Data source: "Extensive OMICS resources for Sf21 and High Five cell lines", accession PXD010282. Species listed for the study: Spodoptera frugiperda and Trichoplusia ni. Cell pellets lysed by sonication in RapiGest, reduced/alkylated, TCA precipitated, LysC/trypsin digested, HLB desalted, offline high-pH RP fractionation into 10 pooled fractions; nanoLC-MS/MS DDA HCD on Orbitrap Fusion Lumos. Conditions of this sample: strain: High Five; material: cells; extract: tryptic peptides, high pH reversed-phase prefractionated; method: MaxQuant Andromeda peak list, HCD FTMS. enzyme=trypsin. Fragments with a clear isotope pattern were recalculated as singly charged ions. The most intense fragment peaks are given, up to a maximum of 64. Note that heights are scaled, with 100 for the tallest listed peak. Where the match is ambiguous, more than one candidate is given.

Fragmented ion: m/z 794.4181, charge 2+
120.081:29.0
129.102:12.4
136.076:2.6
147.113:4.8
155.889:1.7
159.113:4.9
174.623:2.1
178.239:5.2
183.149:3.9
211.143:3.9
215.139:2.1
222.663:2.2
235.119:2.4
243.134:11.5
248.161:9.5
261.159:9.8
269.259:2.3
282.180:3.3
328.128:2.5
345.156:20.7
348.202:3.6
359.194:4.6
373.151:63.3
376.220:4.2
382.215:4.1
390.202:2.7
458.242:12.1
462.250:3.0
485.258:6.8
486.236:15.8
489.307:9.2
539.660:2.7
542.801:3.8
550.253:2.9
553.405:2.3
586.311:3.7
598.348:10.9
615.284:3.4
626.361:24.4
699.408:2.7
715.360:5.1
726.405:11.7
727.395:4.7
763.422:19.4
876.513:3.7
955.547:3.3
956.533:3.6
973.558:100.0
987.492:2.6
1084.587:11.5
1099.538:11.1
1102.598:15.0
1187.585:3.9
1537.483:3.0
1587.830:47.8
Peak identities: 147.11 is y1 +K, 248.16 is y2 +T, 376.22 is y3 +Q, 489.31 is y4 +L, 626.36 is y5 +H, 763.42 is y6 +H, 382.22 is y6^2, 876.51 is y7 +L, 973.56 is y8 +P, 1102.60 is y9 +E, 373.15 is b3 +[Gln->pyro-Glu]-QNF, 486.24 is b4 +L, 615.28 is b5 +E, 1099.54 is b9, 129.10 is y1-H2O, 359.19 is y3-NH3, 955.55 is y8-H2O, 956.53 is y8-NH3, 1084.59 is y9-H2O, 542.80 is y9-H2O^2, 345.16 is a3, 458.24 is a4, 1587.83 is precursor, 183.15 is PL-CO internal, 211.14 is PL internal, 215.14 is LE-CO internal, 243.13 is LE internal, 261.16 is FL internal, 348.20 is PLH internal, 390.20 is FLE internal, 598.35 is PLHHL internal, 726.41 is PLHHLQ internal, 120.08 is Imm-F
What it could be:
1. [Gln->pyro-Glu]-QNFLEPLHHLQTK | very high, 99%
Modified residues: cyclisation to pyroglutamate on the N-terminus | Precursor mass error: +0.7 ppm | Backbone bonds with an ion: 10 of 12 | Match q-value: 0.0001 | Observed mass: 1586.822 Da | Order not shown by the fragments: Q1-F3